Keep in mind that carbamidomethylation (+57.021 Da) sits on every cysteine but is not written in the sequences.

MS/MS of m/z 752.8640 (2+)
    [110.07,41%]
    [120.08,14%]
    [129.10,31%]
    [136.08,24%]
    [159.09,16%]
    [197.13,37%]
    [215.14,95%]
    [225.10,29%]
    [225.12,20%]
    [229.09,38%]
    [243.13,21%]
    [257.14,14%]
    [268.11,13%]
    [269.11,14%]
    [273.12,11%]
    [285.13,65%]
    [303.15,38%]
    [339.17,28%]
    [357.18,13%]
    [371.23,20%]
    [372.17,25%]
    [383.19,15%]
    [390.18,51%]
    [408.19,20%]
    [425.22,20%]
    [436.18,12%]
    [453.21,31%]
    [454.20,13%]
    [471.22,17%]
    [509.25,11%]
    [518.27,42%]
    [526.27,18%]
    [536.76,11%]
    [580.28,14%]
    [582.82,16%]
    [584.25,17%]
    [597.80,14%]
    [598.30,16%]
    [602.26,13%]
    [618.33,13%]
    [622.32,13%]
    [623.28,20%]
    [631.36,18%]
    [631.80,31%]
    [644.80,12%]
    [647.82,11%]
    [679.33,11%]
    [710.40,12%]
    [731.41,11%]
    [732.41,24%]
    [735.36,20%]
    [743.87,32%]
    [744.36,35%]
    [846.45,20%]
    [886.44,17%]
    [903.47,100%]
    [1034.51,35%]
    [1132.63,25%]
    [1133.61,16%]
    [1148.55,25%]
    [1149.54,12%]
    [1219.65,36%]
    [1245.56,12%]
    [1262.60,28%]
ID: EINNMGNTLKSHF (almost certain, 99%)
Modifications: none
Calculated monoisotopic mass: 1503.7140 Da
Precursor error: -0.4 ppm
Matched intensity: 67%
Order taken from the database: E1-I2, H12-F13
Fragment assignments:
303.15 y2+
390.18 y3+
518.27 y4+
631.36 y5+
732.41 y6+
846.45 y7+
903.47 y8+
1034.51 y9+
1148.55 y10+
1262.60 y11+
631.80 y11++
243.13 b2+
357.18 b3+
471.22 b4+
602.26 b5+
285.13 y2-H2O+
372.17 y3-H2O+
886.44 y8-NH3+
509.25 y9-NH3++
1245.56 y11-NH3+
623.28 y11-NH3++
679.33 y12-H2O++
225.12 b2-H2O+
339.17 b3-H2O+
453.21 b4-H2O+
454.20 b4-NH3+
584.25 b5-H2O+
215.14 a2+
743.87 p-H2O++
744.36 p-NH3++
225.10 int SH
229.09 int NN
273.12 int GNT
110.07 immonium H
120.08 immonium F

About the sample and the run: Fragmentation was carried out by HCD. Sample: chemically synthesised peptides.